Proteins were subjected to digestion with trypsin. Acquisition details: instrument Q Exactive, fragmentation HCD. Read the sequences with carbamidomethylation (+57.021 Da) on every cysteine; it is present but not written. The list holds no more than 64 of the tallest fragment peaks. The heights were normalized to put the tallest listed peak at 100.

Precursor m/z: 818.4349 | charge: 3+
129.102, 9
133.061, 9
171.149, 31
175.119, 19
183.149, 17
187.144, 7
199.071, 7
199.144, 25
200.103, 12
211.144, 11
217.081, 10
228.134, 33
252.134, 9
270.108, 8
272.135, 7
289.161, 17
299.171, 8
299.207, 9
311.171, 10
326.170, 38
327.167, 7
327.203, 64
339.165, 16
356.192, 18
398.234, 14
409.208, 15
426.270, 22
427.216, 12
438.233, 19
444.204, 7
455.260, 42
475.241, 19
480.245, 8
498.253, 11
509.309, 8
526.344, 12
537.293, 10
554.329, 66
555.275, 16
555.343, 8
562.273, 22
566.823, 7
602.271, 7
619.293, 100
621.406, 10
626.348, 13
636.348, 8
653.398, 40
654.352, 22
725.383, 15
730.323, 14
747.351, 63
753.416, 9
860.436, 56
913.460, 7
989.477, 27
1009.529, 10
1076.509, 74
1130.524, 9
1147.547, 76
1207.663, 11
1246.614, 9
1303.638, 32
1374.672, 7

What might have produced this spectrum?
VVQAGVVPIDTAGVASELQGSWNR
Chance of being right: 99%

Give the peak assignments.
a2 171.149, y1 175.119, int PI-CO 183.149, int DT-H2O 199.071, b2 199.144, int QA 200.103, int PI 211.144, int DT 217.081, int VQ 228.134, y2-NH3 272.135, y2 289.161, int VQA 299.171, a3 299.207, int PID 326.170, b3 327.203, int VQAG 356.192, int PIDT 427.216, b5-NH3 438.233, b5 455.260, y3 475.241, int PIDTA 498.253, b6 554.329, int PIDTAG 555.275, y4 562.273, y5-NH3 602.271, y5 619.293, b7 653.398, y6-NH3 730.323, y6 747.351, y7 860.436, y8 989.477, y9 1076.509, y10-NH3 1130.524, y10 1147.547, b13 1207.663, y11 1246.614, y12 1303.638, y13 1374.672

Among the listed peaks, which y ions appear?
y1, y2, y3, y4, y5, y6, y7, y8, y9, y10, y11, y12 and y13.

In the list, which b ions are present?
b2, b3, b5, b6, b7 and b13.

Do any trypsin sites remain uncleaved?
There are none.